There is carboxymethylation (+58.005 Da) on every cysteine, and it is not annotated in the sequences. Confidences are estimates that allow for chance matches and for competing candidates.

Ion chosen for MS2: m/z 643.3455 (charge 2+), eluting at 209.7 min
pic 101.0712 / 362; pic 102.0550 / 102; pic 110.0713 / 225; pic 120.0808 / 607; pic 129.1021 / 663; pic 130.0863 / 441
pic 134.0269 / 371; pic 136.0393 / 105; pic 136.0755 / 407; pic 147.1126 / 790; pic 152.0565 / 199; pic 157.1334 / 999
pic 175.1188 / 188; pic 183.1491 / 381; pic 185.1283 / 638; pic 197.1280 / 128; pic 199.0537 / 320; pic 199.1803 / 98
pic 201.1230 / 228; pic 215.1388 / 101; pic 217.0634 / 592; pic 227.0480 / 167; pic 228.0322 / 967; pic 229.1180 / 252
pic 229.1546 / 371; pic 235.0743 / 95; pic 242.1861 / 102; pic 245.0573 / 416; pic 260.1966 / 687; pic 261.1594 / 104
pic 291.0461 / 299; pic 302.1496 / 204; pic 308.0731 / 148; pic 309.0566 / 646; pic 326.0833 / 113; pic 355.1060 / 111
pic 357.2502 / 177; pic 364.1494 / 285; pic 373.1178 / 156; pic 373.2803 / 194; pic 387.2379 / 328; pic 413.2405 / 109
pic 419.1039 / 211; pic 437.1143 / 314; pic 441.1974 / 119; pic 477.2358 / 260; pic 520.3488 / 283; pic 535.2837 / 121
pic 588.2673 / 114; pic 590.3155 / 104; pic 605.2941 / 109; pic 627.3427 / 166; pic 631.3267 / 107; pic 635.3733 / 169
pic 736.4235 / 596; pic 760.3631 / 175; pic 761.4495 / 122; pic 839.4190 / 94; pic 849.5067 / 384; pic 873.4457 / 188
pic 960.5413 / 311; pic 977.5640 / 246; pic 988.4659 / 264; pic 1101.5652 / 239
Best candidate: ALIDYFKNSSK, 30%; else AILDIERPDLM, 30%; else something unlisted, 40%
The fragments do not clearly separate these candidates.
Neutral mass: 1284.676 Da
Annotated peaks, assuming the first:
120.0808 imm(F)
129.1021 y1-H2O
130.0863 y1-NH3
136.0755 imm(Y)
147.1126 y1
157.1334 a2
185.1283 b2
413.2405 b4
873.4457 y7
988.4659 y8
1101.5652 y9

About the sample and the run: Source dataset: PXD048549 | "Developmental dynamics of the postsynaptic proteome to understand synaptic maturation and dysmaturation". The study's record names Callithrix jacchus and Mus musculus. The study tracks how the protein composition of the postsynaptic density changes during brain development in mice (2 to 12 weeks) and common marmosets (0 to 24 months) using label-free proteomics of purified postsynaptic density fractions. This dataset holds a single marmoset brain run, so it supports no within-dataset comparison. Conditions of this sample: health: normal; time: adult; extract: postsynaptic density fraction. Proteins were subjected to digestion with trypsin. Acquisition details: instrument Q Exactive HF-X, fragmentation HCD.